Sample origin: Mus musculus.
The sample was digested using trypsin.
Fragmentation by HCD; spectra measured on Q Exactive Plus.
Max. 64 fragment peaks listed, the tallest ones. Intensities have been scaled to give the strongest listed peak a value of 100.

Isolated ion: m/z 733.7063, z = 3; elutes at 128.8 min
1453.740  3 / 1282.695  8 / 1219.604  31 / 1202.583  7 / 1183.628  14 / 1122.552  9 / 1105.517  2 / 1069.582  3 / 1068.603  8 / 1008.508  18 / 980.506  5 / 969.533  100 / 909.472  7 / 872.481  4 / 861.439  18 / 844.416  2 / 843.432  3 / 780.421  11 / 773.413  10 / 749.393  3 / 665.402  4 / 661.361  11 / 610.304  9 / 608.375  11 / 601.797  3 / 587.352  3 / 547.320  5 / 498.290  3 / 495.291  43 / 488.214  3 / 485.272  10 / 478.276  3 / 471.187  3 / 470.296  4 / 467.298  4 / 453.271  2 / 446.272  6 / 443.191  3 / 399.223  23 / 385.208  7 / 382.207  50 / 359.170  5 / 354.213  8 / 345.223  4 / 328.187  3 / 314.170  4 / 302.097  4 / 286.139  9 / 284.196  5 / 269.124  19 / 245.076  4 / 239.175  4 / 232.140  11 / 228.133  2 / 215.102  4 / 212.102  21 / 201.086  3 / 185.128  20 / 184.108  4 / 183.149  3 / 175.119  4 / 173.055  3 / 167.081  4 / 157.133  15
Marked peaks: y1 +R (175.12), y2 +G (232.14), y3 +I (345.22), y4 +T (446.27), y5 +T (547.32), y6 +N (661.36), y8 +EA (861.44), y9 +F (1008.51), y10 +N (1122.55), y11 +P (1219.60), y11²⁺ (610.30), b2 +(+57.02)-PG (212.10), b3 +G (269.12), b4 +L (382.21), b5 +L (495.29), b6 +L (608.38), b7 +G (665.40), b8 +D (780.42), b9 +E (909.47), b10 +A (980.51), y8-H2O (843.43), y8-NH3 (844.42), y10-NH3 (1105.52), y11-NH3 (1202.58), y11-NH3²⁺ (601.80), a2 (184.11), a4 (354.21), a5 (467.30), internal GD (173.06), internal EA (201.09), internal GGL (228.13), internal DE (245.08), internal GLL (284.20), internal LGD (286.14), internal GDE (302.10), internal PNF (359.17), internal LLGD (399.22), internal PNFE (488.21)
Proposed peptide: (+57.02)-PGGLLLGDEAPNFEANTTIGR (0.75); alternatively something unlisted (0.25)